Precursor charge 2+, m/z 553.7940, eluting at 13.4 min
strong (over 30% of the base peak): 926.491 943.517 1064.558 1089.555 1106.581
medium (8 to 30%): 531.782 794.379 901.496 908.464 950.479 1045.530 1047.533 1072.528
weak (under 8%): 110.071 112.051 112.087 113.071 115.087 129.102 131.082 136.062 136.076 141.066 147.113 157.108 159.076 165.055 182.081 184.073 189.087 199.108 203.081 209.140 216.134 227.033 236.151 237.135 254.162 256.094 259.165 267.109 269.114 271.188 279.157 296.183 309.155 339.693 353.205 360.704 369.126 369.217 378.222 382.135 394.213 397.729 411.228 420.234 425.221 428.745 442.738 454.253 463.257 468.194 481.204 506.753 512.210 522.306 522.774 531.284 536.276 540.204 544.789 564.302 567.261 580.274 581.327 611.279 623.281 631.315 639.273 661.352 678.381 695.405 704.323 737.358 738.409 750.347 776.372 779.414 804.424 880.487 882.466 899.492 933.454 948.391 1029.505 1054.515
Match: RRGPNRTSY
Reliability: 90%
Mods: none | Monoisotopic mass: 1105.5741 Da | Precursor error: -0.6 ppm | Matched intensity: 27% | Species: Homo sapiens | Stretches of unproven order: P4-N5
Annotation: 112.09 R-NH3 immonium, 136.08 Y immonium, 182.08 y1, 269.11 y2, 296.18 b2-NH3, 353.21 b3-NH3, 360.70 b6-NH3²⁺, 369.22 b6²⁺, 411.23 b7-NH3²⁺, 454.25 b8-H2O²⁺, 463.26 b8²⁺, 544.79 prec-H2O²⁺, 564.30 b5-NH3, 581.33 b5, 623.28 y5-NH3, 737.36 y6, 776.37 y7-H2O, 794.38 y7, 933.45 y8-NH3, 950.48 y8, 1106.58 prec

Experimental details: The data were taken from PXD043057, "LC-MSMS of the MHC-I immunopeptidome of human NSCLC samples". Material from Homo sapiens was analysed. Conditions of this sample: material: lung tumor tissue; clinical group: non-small cell lung carcinoma; extract: MHC class I immunoprecipitation (W6/32), eluted peptides. The experiment did not involve protease digestion of the sample. Acquisition was done on orbitrap.